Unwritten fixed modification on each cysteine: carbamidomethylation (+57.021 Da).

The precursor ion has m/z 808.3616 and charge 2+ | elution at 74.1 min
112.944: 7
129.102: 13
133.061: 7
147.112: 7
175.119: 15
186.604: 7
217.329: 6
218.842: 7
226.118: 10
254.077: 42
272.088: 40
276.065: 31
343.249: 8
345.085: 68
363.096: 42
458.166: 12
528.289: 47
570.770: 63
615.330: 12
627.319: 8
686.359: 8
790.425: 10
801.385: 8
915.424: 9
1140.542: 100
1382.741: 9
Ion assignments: 175.119 (y1 +R); 528.289 (y4 +PQQ); 615.330 (y5 +S); 686.359 (y6 +A); 801.385 (y7 +D); 915.424 (y8 +N); 1140.542 (y10 +PQ); 570.770 (y10++); 627.319 (y11++ +L); 276.065 (b2 +DC); 363.096 (b3 +S); 345.085 (b3-H2O); 458.166 (b4-H2O); 226.118 (int PQ)
Peptide call: DCSLPQNDASPQQR (confidence 99%)
Chemical formula: C63H102N22O26S | Theoretical neutral mass: 1614.7056 Da | Mass error: +1.9 ppm | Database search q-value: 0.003 | Measured neutral mass: 1614.709 Da | Termini: one end was not made by the enzyme | Residues the ladder does not order: D1-C2, P5-Q6, P11-Q13

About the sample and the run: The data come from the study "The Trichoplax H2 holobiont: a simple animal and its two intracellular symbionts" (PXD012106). The specimen is from Trichoplax sp. H2. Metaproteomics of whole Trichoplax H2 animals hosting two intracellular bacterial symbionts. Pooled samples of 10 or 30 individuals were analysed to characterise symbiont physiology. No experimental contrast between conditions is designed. Conditions of this sample: material: whole animals. The enzyme used for digestion was trypsin. Note that the data were acquired on Q Exactive with HCD fragmentation.